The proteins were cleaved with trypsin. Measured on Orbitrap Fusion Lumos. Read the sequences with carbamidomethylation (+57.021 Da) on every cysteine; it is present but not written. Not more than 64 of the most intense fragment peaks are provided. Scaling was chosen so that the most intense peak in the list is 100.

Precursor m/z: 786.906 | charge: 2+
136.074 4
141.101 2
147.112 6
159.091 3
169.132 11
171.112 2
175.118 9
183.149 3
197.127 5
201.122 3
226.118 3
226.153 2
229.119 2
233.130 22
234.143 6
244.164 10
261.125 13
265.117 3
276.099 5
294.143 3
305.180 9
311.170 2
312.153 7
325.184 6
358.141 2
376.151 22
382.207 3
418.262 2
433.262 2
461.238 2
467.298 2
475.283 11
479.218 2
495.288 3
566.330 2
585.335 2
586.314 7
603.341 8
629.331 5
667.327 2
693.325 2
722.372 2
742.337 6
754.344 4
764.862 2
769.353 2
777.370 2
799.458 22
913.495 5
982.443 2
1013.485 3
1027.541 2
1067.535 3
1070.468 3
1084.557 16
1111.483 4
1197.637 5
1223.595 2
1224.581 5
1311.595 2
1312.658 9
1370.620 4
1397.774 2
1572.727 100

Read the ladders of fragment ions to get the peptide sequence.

The precursor appears at m/z 786.906 with charge 2+; its neutral mass is 1571.797 Da.

y series, read from the C-terminus, starting from water plus a proton (19.018):
y1 147.112: +128.094 = K
y2 234.143: +87.031 = S
y3 305.180: +71.037 = A
y4 418.262: +113.082 = L/I
y5 475.283: +57.021 = G
y6 603.341: +128.058 = Q
y8 799.458: +196.117 = maybe P + V; order not shown
y9 913.495: +114.037 = N
y10 1027.541: +114.046 = N
y11 1084.557: +57.016 = G
y12 1197.637: +113.080 = L/I
MH+ minus the last y ion: 375.17 = a stretch of undetermined residues

b series from the N-terminal end, starting value H+ (1.007):
b2 261.125: +260.118 = maybe L/I + M(+15.99), or P + Y; order not shown
b3 376.151: +115.026 = D

Partial sequence: [260.118 Da]DLGNN[196.117 Da]QGLASK. L stands for leucine or isoleucine, which have the same mass.

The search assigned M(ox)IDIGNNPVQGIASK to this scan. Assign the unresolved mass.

M(ox)I accounts for the 260.118 gap (calc. 260.119).
PV accounts for the 196.117 gap (calc. 196.121).
Calculated mass 1571.798 Da; observed 1571.797 Da.

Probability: 99%
Fragment annotation:
147.112 y1
197.127 b2-CH4SO
233.130 a2
234.143 y2
261.125 b2
305.180 y3
311.170 int. NPV
312.153 b3-CH4SO
325.184 int. PVQ
358.141 b3-H2O
376.151 b3
382.207 int. PVQG
418.262 y4
475.283 y5
495.288 int. PVQGI
585.335 y6-H2O
586.314 y6-NH3
603.341 y6
799.458 y8
913.495 y9
1027.541 y10
1067.535 y11-NH3
1084.557 y11
1197.637 y12